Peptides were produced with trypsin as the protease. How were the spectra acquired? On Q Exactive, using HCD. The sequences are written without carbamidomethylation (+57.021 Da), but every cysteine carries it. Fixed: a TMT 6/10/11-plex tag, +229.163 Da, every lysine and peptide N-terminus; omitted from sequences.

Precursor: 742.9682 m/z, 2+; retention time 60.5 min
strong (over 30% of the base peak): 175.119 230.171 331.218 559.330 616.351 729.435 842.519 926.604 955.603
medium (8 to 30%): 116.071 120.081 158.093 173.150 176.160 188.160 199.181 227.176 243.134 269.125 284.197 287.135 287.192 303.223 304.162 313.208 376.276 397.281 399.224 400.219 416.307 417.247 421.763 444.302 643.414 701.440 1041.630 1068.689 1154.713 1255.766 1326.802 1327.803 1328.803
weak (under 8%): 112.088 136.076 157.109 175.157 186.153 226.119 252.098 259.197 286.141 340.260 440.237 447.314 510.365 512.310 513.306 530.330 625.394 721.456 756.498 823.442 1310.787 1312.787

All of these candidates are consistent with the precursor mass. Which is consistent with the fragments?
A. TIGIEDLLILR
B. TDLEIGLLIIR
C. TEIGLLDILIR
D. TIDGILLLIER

D, that is, TIDGILLLIER. b and y ion matches: 6 for A, 6 for B, 4 for C and 17 for D.

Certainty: 99%
Fragment annotation:
imm. R-NH3	112.088
y1-H2O	157.109
y1-NH3	158.093
y1	175.119
internal IL-CO	199.181
internal IL	227.176
cleaved tag	230.171
internal IE	243.134
internal GIL	284.197
internal IDG	286.141
y2-NH3	287.135
a1	303.223
y2	304.162
y5-H2O++	313.208
b1	331.218
internal ILL	340.260
internal GILL	397.281
internal IDGI	399.224
y3-NH3	400.219
a2	416.307
y3	417.247
b2	444.302
y4-NH3	513.306
y4	530.330
b3	559.330
b4	616.351
y5	643.414
a5	701.440
b5	729.435
y6	756.498
b6	842.519
y8	926.604
b7	955.603
y9	1041.630
b8	1068.689
y10	1154.713